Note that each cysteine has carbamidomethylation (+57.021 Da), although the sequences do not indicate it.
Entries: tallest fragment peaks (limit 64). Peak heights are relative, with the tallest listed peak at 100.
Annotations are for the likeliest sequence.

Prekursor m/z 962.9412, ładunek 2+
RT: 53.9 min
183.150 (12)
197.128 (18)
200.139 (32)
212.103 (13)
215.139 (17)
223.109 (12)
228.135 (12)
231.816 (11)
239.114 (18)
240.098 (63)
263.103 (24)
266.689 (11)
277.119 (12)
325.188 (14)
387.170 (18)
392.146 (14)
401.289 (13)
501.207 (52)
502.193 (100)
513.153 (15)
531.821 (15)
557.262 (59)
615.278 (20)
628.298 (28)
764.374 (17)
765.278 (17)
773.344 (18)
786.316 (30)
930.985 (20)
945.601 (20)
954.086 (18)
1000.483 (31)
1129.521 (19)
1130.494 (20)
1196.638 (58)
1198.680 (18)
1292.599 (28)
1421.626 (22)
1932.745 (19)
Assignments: 557.26 y4, 628.30 y5, 1000.48 y8, 1129.52 y9, 1292.60 y10, 1421.63 y11, 615.28 b6-H2O, 392.15 internal DFE
Proposed sequence: AVADFEYEMQLAHMNR 90%
PTMs: none
Molecular formula: C83H125N23O26S2
Cleavages seen: 6 of 15
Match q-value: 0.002
Measured neutral mass: 1923.868 Da

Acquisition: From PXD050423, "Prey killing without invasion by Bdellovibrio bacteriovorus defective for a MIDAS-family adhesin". Experimental condition: organism: Escherichia coli prey with Bdellovibrio bacteriovorus predator; strain: B. bacteriovorus HD100 Δbd0875 on E. coli S17-1; material: empty bdelloplasts enriched by Percoll gradient; genotype: predator deletion of bd0875 (MIDAS adhesin). Digestion: trypsin. Note that the data were acquired on Q Exactive with HCD fragmentation.